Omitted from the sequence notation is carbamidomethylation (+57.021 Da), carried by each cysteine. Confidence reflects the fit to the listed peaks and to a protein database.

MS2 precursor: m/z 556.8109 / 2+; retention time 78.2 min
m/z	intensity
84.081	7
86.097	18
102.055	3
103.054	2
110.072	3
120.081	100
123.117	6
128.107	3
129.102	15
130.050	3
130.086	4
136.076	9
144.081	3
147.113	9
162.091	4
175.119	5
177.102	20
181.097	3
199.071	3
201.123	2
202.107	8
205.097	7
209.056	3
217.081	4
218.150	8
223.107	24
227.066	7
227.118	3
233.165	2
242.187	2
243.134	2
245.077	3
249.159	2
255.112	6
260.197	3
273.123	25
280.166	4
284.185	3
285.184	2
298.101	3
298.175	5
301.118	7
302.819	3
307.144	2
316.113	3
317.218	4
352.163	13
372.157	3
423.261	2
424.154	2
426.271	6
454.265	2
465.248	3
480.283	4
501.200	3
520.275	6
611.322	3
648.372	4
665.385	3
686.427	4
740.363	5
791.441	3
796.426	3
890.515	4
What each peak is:
223.107,y2
520.275,y5
648.372,y6
205.097,b2
352.163,b3
465.248,b4
791.441,b7
890.515,b8
177.102,a2
201.123,TV internal
242.187,IK internal
280.166,PTV-H2O internal
298.175,PTV internal
426.271,KPTV internal
84.081,imm K-NH3
86.097,imm L/I
120.081,imm F
Top hit: GFFIKPTVFG
Match probability: 99%
Modified residues: none | Elemental formula: C57H81N11O12 | Matched intensity: 52% | Backbone bonds with an ion: 6 of 9 | Protein match: Aldehyde dehydrogenase X, mitochondrial (Aldh1b1, Q9CZS1) | Protein's organism: Mus musculus | Neutral mass: 1111.607 Da | Termini: one end was not made by the enzyme | Residues whose order the peaks leave open: G1-F2, P6-T7, F9-G10

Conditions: The sample under study is from Mus musculus. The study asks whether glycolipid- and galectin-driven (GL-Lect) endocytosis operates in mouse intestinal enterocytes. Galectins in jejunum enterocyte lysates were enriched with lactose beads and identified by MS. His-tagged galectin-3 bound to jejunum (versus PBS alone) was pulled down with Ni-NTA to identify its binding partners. Conditions of this sample: strain: C57BL/6; material: jejunum enterocytes. The digestion used trypsin. How were the ions fragmented? By HCD.